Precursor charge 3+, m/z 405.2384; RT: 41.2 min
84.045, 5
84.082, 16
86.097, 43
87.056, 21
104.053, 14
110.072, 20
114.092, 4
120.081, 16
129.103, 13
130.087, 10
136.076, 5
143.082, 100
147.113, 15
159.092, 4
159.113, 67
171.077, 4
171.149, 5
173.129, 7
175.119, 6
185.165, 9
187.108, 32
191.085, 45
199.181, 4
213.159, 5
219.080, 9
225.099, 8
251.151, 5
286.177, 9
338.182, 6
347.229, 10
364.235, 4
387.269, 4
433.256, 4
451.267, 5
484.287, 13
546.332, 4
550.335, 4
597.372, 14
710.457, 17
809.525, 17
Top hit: SMSVVLLHSIK (99%)
Modifications: none; Molecular formula: C54H96N14O15S; Precursor error: +2.7 ppm; Share of listed intensity explained: 47%; Bond coverage: 7 of 10; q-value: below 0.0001; Measured neutral mass: 1212.693 Da
Labelled peaks: 84.08 [Imm-K-NH3]; 86.10 [Imm-L/I]; 104.05 [Imm-M]; 110.07 [Imm-H]; 129.10 [y1-H2O]; 130.09 [y1-NH3]; 147.11 [y1]; 191.09 [a2]; 219.08 [b2]; 286.18 [SVV internal]; 338.18 [LHS internal]; 347.23 [y3]; 364.24 [LLH internal]; 451.27 [LLHS internal]; 484.29 [y4]; 597.37 [y5]; 710.46 [y6]; 809.53 [y7]

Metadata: Digest: trypsin. The fragments were produced by HCD.